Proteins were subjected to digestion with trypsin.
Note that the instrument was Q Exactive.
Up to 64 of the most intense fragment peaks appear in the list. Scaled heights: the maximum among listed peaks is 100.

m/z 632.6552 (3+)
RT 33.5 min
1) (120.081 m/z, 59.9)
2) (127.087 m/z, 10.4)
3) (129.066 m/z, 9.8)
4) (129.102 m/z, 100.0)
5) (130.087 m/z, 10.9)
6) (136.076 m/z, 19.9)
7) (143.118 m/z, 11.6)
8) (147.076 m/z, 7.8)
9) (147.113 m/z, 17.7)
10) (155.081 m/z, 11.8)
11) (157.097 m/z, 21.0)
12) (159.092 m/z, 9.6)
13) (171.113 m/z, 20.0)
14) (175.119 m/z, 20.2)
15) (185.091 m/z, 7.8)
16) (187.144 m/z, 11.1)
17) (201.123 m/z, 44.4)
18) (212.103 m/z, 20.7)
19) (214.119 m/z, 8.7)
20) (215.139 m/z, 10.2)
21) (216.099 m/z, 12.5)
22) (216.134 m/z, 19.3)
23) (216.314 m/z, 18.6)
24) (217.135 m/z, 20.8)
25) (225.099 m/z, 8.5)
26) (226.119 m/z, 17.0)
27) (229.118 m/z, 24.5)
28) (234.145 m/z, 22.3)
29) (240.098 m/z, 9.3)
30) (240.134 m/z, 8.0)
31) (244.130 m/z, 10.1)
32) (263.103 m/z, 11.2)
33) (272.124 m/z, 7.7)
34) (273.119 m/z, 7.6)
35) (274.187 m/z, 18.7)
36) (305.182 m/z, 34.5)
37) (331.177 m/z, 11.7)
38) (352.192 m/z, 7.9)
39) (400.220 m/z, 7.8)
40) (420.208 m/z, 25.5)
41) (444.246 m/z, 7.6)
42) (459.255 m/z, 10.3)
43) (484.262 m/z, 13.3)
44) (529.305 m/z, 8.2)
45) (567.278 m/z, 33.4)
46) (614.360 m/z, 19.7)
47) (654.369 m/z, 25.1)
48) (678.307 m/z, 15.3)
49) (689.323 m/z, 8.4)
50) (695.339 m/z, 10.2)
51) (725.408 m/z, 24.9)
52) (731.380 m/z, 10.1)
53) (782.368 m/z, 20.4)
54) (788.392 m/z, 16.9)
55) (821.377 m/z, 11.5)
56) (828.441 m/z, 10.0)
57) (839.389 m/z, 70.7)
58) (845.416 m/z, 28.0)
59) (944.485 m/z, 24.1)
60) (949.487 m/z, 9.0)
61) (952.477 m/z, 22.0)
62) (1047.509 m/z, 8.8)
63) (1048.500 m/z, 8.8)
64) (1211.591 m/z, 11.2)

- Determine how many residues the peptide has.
  Residues: 19.

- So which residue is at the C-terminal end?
  Residue: lysine (K).

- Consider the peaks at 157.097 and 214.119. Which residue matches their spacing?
  gap=57.022; residue=glycine (G); residue mass=57.021

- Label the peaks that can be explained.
  147.113,y1
234.145,y2
305.182,y3
420.208,y4
567.278,y5
695.339,y6
782.368,y7
839.389,y8
952.477,y9
157.097,b2
214.119,b3
788.392,b8
845.416,b9
944.485,b10
130.087,y1-NH3
216.134,y2-H2O
678.307,y6-NH3
821.377,y8-H2O
129.102,a2
127.087,internal GP-CO
143.118,internal IG-CO
155.081,internal GP
171.113,internal IG
212.103,internal GGP
216.099,internal SQ
244.130,internal KD
263.103,internal FD
272.124,internal DGV
273.119,internal GSQ
400.220,internal KDGV
120.081,imm F

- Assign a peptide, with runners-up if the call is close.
  VGGPFSKDGVIGSQFDASK
Probability correct: 99%

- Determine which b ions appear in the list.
  b2, b3, b8, b9 and b10.